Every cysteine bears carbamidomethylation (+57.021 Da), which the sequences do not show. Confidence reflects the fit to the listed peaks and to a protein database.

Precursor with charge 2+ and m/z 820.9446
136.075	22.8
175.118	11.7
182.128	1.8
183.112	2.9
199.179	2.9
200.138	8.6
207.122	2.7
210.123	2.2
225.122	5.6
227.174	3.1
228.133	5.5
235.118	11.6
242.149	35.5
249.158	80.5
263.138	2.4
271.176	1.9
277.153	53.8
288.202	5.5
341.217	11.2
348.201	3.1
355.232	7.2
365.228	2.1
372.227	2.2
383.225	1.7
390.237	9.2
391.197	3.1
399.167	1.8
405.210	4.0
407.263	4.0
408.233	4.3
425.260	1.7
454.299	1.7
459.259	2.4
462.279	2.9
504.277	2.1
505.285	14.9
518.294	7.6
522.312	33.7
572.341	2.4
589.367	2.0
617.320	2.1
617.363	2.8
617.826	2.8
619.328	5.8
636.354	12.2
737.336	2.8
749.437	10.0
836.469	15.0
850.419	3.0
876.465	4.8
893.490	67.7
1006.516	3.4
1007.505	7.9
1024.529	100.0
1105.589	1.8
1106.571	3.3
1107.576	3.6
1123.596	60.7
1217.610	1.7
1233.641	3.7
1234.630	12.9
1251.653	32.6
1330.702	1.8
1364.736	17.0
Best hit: YIIQVMGSLNPHLR
Reliability: 99%
PTMs: none
Precursor error: -7.4 ppm
Intensity explained: 93%
Cleavages seen: 12 of 13
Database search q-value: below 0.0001
Source protein: DUF4290 domain-containing protein (Fjoh_0132, A5FNP9)
Position in protein: 57-70
Ion assignments:
136.075	22.8 <imm(Y)>
175.118	11.7 <y1+>
182.128	1.8 <?>
183.112	2.9 <?>
199.179	2.9 <int II-CO>
200.138	8.6 <int QV-CO>
207.122	2.7 <int PH-CO>
210.123	2.2 <?>
225.122	5.6 <?>
227.174	3.1 <int II>
228.133	5.5 <int QV>
235.118	11.6 <int PH>
242.149	35.5 <int IQ>
249.158	80.5 <a2+>
263.138	2.4 <?>
271.176	1.9 <y2-NH3+>
277.153	53.8 <b2+>
288.202	5.5 <y2+>
341.217	11.2 <int IQV>
348.201	3.1 <int PHL>
355.232	7.2 <int IIQ>
365.228	2.1 <?>
372.227	2.2 <b3-H2O+>
383.225	1.7 <?>
390.237	9.2 <b3+>
391.197	3.1 <?>
399.167	1.8 <?>
405.210	4.0 <?>
407.263	4.0 <?>
408.233	4.3 <y3-NH3+>
425.260	1.7 <y3+>
454.299	1.7 <int IIQV>
459.259	2.4 <?>
462.279	2.9 <?>
504.277	2.1 <?>
505.285	14.9 <y4-NH3+>
518.294	7.6 <b4+>
522.312	33.7 <y4+>
572.341	2.4 <?>
589.367	2.0 <a5+>
617.320	2.1 <y11-H2O++>
617.363	2.8 <b5+>
617.826	2.8 <y11-H2O++ M+1>
619.328	5.8 <y5-NH3+>
636.354	12.2 <y5+>
737.336	2.8 <?>
749.437	10.0 <y6+>
836.469	15.0 <y7+>
850.419	3.0 <?>
876.465	4.8 <y8-NH3+>
893.490	67.7 <y8+>
1006.516	3.4 <y9-H2O+>
1007.505	7.9 <y9-NH3+>
1024.529	100.0 <y9+>
1105.589	1.8 <y10-H2O+>
1106.571	3.3 <y10-NH3+>
1107.576	3.6 <y10-NH3+ M+1>
1123.596	60.7 <y10+>
1217.610	1.7 <?>
1233.641	3.7 <y11-H2O+>
1234.630	12.9 <y11-NH3+>
1251.653	32.6 <y11+>
1330.702	1.8 <?>
1364.736	17.0 <y12+>

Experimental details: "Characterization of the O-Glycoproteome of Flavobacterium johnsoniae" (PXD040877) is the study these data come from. The specimen is from Flavobacterium johnsoniae UW101. Sample conditions: strain: UW101; material: soluble fraction; extract: SDS-PAGE gel bands, trypsin digest. The proteins underwent trypsin digestion. Instrument for these spectra: Orbitrap Fusion Lumos.